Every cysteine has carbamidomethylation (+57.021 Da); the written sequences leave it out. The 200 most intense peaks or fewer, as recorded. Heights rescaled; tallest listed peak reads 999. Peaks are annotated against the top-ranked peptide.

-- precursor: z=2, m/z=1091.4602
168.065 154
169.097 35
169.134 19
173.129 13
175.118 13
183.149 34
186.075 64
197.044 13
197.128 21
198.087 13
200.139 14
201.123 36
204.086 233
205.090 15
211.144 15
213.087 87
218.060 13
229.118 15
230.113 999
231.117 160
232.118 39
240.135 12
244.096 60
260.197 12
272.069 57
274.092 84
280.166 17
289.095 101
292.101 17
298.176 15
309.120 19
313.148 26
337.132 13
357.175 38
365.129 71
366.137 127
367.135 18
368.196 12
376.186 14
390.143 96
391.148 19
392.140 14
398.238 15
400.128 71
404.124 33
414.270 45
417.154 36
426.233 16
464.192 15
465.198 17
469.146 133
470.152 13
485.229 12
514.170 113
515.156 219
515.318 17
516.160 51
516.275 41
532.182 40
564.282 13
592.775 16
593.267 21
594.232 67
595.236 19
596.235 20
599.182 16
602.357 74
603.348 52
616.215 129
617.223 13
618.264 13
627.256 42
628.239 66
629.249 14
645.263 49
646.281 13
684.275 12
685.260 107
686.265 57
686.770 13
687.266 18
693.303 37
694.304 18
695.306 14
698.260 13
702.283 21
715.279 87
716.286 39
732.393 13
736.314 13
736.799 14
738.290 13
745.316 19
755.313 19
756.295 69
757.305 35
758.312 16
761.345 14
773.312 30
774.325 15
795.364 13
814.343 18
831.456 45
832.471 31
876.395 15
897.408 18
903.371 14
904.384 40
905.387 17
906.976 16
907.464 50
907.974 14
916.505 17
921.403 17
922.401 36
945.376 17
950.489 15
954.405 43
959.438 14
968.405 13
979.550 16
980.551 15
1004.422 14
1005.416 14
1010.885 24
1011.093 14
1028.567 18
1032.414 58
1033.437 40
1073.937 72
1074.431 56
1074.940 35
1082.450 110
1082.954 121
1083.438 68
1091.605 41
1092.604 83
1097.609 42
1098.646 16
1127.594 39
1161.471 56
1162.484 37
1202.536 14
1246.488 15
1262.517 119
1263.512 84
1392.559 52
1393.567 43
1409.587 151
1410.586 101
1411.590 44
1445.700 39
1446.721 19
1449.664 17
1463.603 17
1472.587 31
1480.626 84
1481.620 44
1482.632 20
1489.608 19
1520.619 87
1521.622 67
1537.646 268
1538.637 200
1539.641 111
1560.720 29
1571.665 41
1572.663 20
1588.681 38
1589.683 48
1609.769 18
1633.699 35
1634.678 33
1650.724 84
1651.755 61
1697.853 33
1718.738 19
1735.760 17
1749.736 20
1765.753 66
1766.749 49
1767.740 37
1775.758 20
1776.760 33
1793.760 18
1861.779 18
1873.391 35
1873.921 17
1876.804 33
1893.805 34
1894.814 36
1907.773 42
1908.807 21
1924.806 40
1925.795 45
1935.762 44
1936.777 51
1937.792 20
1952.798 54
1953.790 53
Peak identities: no assignments
ID: no peptide assigned
Neutral mass: 2180.906 Da

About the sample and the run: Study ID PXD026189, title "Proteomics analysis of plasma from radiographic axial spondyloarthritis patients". The sample was taken from Homo sapiens. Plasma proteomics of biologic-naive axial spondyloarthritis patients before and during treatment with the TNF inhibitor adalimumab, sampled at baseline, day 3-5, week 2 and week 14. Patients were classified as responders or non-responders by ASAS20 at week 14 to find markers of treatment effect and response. Protease: trypsin. Mass spectrometer used: Q Exactive HF.